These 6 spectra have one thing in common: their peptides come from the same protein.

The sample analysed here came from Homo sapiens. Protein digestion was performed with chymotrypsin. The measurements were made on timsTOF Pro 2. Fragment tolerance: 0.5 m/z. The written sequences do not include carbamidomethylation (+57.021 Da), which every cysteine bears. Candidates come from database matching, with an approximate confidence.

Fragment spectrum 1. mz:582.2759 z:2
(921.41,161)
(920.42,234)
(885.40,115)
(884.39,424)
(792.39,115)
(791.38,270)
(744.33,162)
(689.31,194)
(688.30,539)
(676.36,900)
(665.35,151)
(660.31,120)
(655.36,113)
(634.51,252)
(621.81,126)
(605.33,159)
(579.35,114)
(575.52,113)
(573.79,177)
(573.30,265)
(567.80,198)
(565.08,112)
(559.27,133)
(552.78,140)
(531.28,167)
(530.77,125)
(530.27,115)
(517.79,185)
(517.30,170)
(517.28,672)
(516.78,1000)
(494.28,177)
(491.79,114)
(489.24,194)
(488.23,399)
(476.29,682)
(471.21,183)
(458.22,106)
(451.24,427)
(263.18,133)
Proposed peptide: SREDAEGRLM - very strong
Identified fragments: 263.18 (y2+); 451.24 (b8++); 458.22 (y4-H2O+); 471.21 (b4-NH3+); 476.29 (y4+); 488.23 (b4+); 531.28 (a5+); 559.27 (b5+); 573.30 (precursor-H2O++); 605.33 (y5+); 660.31 (a6+); 676.36 (y6+); 688.30 (b6+); 689.31 (b6+ isotope); 791.38 (y7+); 792.39 (y7+ isotope); 884.39 (b8-NH3+); 885.40 (b8-NH3+ isotope); 920.42 (y8+); 921.41 (y8+ isotope)

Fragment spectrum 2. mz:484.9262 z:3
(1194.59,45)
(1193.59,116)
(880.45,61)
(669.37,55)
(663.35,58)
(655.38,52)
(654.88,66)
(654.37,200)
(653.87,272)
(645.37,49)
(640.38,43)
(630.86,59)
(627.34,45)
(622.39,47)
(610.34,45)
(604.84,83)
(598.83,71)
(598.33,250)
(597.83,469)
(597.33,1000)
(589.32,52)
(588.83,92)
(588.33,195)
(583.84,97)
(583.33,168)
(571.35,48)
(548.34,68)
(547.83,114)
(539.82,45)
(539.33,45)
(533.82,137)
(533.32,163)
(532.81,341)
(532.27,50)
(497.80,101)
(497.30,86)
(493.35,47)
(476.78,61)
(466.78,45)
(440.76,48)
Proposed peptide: KKVHEEEIAELQ - very strong
Identified fragments: 440.76 (b7++); 493.35 (b4+); 497.30 (b8++); 532.81 (b9++); 588.33 (b10-H2O++); 597.33 (b10++); 622.39 (b5+); 653.87 (b11++ or y11-H2O++); 880.45 (b7+); 1193.59 (b10+); 1194.59 (b10+ isotope)

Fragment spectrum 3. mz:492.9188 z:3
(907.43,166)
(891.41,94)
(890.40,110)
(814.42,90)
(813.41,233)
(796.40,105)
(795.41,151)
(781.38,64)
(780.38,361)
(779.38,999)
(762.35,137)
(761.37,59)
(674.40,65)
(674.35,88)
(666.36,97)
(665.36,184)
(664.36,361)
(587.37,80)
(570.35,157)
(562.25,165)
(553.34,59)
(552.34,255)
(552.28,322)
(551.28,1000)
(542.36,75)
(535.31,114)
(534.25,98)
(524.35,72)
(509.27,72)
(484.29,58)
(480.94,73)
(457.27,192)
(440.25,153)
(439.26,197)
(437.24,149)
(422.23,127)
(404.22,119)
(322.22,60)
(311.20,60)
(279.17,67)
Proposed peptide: EKAQLQDLNDRF - very strong
Identified fragments: 311.20 (b3-H2O+); 322.22 (y2+); 437.24 (y3+); 439.26 (b4-H2O+); 457.27 (b4+); 534.25 (y4-NH3+); 542.36 (a5+); 551.28 (y4+); 552.28 (y4+ isotope); 570.35 (b5+); 664.36 (y5+); 665.36 (y5+ isotope); 674.35 (y11++); 761.37 (y6-H2O+); 762.35 (y6-NH3+); 779.38 (y6+); 780.38 (y6+ isotope); 795.41 (b7-H2O+); 813.41 (b7+); 814.42 (b7+ isotope); 890.40 (y7-NH3+); 907.43 (y7+)

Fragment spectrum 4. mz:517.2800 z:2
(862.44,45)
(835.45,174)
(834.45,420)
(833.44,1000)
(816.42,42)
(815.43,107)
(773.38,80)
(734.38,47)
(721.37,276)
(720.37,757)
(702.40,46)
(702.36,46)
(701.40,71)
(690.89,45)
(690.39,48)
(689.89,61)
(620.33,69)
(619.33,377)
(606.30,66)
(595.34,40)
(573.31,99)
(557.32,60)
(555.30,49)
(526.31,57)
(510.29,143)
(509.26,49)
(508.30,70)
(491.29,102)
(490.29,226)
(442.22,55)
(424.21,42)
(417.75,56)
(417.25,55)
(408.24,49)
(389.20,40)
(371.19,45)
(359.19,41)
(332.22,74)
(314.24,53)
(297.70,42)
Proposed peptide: TVLTESAAKN - very strong
Identified fragments: 332.22 (y3+); 417.25 (y8++); 490.29 (y5+); 491.29 (y5+ isotope); 508.30 (precursor-H2O++); 526.31 (b5-H2O+); 619.33 (y6+); 620.33 (y6+ isotope); 720.37 (y7+); 721.37 (y7+ isotope); 773.38 (b8+); 815.43 (y8-H2O+); 833.44 (y8+); 834.45 (y8+ isotope)

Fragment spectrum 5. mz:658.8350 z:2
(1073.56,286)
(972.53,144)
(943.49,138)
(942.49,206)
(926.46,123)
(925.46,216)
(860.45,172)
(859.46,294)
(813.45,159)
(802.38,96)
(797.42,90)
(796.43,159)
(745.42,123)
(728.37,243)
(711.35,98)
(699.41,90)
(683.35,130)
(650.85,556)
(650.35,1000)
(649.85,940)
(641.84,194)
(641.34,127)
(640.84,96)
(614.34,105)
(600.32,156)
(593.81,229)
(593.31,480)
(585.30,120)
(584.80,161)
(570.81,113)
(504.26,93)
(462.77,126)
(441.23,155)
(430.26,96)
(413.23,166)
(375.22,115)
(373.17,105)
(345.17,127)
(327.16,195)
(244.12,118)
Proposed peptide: QDTINKLENEL - very strong
Identified fragments: 244.12 (b2+); 327.16 (b3-H2O+); 345.17 (b3+); 373.17 (y6++); 375.22 (y3+); 430.26 (a4+ or y7++); 441.23 (b4-NH3+); 504.26 (y4+); 593.31 (b10++); 600.32 (y5-NH3+); 649.85 (precursor-H2O++); 683.35 (b6-NH3+); 728.37 (y6-NH3+); 745.42 (y6+); 796.43 (b7-NH3+); 797.42 (b7-NH3+ isotope); 813.45 (b7+); 859.46 (y7+); 860.45 (y7+ isotope); 925.46 (b8-NH3+); 926.46 (b8-NH3+ isotope); 942.49 (b8+); 943.49 (b8+ isotope); 972.53 (y8+); 1073.56 (y9+)

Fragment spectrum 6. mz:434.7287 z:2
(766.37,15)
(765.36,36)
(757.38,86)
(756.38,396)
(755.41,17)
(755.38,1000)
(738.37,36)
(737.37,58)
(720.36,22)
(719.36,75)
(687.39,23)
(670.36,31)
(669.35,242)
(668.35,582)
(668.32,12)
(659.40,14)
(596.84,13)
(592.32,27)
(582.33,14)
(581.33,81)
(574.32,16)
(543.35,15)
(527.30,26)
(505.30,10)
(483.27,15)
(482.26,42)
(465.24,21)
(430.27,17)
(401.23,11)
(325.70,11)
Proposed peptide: ISSVRSGY - very strong
Identified fragments: 465.24 (y4-NH3+); 482.26 (y4+); 483.27 (y4+ isotope); 543.35 (b5+); 581.33 (y5+); 582.33 (y5+ isotope); 668.35 (y6+); 687.39 (b7+); 737.37 (y7-H2O+); 755.38 (y7+)

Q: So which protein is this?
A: Neurofilament light polypeptide (NEFL, P07196).

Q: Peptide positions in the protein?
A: ISSVRSGY (26-33), EKAQLQDLNDRF (90-101), SREDAEGRLM (184-193), KKVHEEEIAELQ (224-235), TVLTESAAKN (285-294), QDTINKLENEL (348-358).

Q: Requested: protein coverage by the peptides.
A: 12%, that is 63 of 543 residues.